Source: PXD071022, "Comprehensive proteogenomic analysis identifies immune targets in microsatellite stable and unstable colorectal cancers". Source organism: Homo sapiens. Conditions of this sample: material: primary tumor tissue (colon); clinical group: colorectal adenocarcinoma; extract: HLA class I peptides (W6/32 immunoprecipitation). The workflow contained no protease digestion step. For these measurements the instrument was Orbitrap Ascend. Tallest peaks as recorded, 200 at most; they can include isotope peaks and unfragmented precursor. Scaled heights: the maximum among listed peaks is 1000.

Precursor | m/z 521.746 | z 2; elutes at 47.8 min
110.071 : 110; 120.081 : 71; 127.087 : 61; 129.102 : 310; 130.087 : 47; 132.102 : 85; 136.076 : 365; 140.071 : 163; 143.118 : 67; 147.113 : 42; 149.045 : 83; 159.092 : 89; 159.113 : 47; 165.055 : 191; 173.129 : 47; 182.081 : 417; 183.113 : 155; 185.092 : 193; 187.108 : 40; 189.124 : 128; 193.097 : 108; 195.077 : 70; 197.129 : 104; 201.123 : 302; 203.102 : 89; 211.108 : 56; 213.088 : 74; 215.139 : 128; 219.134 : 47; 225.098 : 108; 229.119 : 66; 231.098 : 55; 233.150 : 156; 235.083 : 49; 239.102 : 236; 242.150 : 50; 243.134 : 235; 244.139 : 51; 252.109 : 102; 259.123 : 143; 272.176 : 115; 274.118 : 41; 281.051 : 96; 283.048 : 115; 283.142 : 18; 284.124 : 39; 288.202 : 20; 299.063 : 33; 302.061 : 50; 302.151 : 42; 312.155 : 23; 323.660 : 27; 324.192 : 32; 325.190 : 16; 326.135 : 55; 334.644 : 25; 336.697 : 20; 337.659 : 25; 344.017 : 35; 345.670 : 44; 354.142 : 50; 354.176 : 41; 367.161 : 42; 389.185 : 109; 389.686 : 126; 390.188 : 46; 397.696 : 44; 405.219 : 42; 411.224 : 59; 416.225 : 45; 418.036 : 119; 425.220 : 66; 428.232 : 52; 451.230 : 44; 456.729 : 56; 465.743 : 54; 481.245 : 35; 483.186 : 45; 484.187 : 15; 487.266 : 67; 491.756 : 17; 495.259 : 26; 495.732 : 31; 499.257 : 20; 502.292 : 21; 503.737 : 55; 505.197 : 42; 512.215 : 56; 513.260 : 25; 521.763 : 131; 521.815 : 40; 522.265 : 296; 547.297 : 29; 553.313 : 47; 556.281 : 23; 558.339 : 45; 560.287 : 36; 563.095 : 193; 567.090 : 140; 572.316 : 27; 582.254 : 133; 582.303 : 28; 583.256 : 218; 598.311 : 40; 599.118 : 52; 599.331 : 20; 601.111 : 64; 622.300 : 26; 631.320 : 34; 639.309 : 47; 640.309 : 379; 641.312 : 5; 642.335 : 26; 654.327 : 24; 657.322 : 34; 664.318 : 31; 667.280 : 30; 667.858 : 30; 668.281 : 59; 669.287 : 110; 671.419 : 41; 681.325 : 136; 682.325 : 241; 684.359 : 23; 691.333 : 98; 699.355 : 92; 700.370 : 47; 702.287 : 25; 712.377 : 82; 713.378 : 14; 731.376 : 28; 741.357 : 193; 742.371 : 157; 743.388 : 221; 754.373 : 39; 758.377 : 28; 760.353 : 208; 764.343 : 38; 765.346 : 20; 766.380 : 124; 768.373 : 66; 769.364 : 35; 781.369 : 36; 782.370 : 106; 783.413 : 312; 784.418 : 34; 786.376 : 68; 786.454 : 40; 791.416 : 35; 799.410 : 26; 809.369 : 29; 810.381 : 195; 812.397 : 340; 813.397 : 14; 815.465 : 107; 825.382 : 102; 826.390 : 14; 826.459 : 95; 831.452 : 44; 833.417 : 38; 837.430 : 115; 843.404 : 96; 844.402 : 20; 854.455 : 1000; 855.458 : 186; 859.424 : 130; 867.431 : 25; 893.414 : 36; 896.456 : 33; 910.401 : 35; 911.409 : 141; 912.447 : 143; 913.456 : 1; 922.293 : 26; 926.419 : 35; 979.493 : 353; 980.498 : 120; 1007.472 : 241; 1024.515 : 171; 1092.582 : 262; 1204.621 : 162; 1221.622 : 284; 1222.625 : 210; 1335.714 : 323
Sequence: ETATKWSGY [confident, 99%]
Monoisotopic mass: 1041.4767 Da | Intensity explained: 15% | Bond coverage: 7 of 8 | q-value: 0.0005 | From protein: Amine oxidase [flavin-containing] A (MAOA, P21397) | Position in protein: 436-444 | Organism: Homo sapiens | Neutral mass: 1041.477 Da | Order not fixed by the main ion series: E1-T2
Ion assignments:
- immonium Y, 136.08
- immonium W, 159.09
- y1, 182.08
- a2, 203.10
- b2-H2O, 213.09
- b2, 231.10
- y2, 239.10
- b3-H2O, 284.12
- y3, 326.14
- y7-H2O^2, 397.70
- y4, 512.22
- y5-H2O, 622.30
- y5, 640.31
- y5 iso1, 641.31
- y6, 741.36
- b7-H2O, 786.38
- y7, 812.40
- y7 iso1, 813.40
- b8-H2O, 843.40
- b8-H2O iso1, 844.40
Probably co-isolated: SHEEVVQTL, 2+, precursor 521.26. Ions: y1 132.10, b2 225.10, y2 233.15, b3 354.14, b4 483.19, b5 582.25, b6 681.33